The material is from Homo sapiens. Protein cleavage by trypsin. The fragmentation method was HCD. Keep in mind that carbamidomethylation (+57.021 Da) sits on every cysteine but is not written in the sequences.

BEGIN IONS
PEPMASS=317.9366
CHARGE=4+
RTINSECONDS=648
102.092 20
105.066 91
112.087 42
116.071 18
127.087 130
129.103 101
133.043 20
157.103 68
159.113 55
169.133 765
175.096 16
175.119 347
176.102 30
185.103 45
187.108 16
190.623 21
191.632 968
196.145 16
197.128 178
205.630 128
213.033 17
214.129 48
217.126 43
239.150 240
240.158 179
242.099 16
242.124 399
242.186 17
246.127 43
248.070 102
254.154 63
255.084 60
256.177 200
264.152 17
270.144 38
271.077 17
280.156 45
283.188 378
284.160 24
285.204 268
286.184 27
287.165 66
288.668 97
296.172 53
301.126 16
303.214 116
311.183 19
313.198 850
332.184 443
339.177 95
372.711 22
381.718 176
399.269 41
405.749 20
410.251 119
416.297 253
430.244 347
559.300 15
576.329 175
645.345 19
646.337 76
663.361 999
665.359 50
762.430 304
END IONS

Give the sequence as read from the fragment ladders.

The precursor has m/z 317.9366 and charge 4+, which gives a neutral mass of 1267.717 Da.

y series, reading in from the C-terminus, initial value water plus a proton (19.018):
y1 175.119: +156.101 = R
y2 303.214: +128.095 = K
y3 416.297: +113.083 = L/I
y4 576.329: +160.032 = C(+57.02)
y5 663.361: +87.032 = S
y6 762.430: +99.069 = V
Mass difference, last y ion to MH+: 506.29 = a gap (residues unknown)

Stepping through the b ions from the N-terminus, beginning from a proton (1.007):
b2 256.177: +255.170 = possibly R + V
b3 313.198: +57.021 = G
b4 410.251: +97.053 = P

b 410.251 plus y 762.430 differs from the neutral mass plus two protons by 97.05 = P

That gives [gap 255.170]GPPVSCLKR; these steps do not settle the rest. I and L are not distinguished.

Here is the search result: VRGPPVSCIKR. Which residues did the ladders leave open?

The gap of 255.170 is VR, calculated 255.170.
The whole peptide comes to 1267.718 Da, against 1267.717 measured.

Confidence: 0.99
Identified fragments: imm. R-NH3 112.087 | imm. C(cam) 133.043 | b3++ 157.103 | int(VS-CO) 159.113 | int(PV-CO) 169.133 | y1 175.119 | int(VS) 187.108 | int(PV) 197.128 | b4++ 205.630 | int(RG) 214.129 | b2-NH3 239.150 | int(IK) 242.186 | int(SC) 248.070 | b5++ 254.154 | b2 256.177 | y4-NH3++ 280.156 | int(PVS) 284.160 | a3 285.204 | y2-NH3 286.184 | y7+++ 287.165 | y4++ 288.668 | b3-NH3 296.172 | y2 303.214 | int(RGP) 311.183 | b3 313.198 | y5++ 332.184 | y6-H2O++ 372.711 | y6++ 381.718 | y3-NH3 399.269 | b4 410.251 | y3 416.297 | y7++ 430.244 | y4-NH3 559.300 | y4 576.329 | y5-H2O 645.345 | y5-NH3 646.337 | y5 663.361 | y6 762.430